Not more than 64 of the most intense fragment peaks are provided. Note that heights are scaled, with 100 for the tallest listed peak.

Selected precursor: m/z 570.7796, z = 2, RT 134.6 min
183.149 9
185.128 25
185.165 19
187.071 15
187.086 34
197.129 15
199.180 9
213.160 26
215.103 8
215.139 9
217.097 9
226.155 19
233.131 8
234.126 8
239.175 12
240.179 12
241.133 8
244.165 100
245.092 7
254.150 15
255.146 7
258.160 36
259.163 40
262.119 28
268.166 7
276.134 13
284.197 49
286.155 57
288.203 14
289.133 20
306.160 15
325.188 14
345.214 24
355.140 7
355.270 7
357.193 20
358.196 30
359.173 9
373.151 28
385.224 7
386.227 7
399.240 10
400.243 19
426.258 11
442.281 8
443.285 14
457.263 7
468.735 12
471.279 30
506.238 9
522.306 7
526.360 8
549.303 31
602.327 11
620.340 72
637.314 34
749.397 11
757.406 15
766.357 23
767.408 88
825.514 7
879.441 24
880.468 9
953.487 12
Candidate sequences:
- DAWFAGFTPK as its M+1 isotope (fairly confident, 90%)
Chemical formula: C56H74N12O14 | Calculated mass: 1138.5447 Da | Explained intensity: 35% | Precursor neutral mass: 1139.545 Da (M+1 peak)
Fragment matches:
  187.071 b2
  226.155 y2-18
  244.165 y2
  276.134 int. FAG
  345.214 y3
  355.140 b3-18
  373.151 b3
  468.735 y8-17(2+)
  549.303 y5
  602.327 y6-18
  620.340 y6
  749.397 y7-18
  767.408 y7
  953.487 y8

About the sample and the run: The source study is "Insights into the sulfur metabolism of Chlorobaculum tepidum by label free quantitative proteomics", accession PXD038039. Taxonomy: Chlorobaculum tepidum TLS. The peptides result from digestion with trypsin. The peptide ions were fragmented by HCD.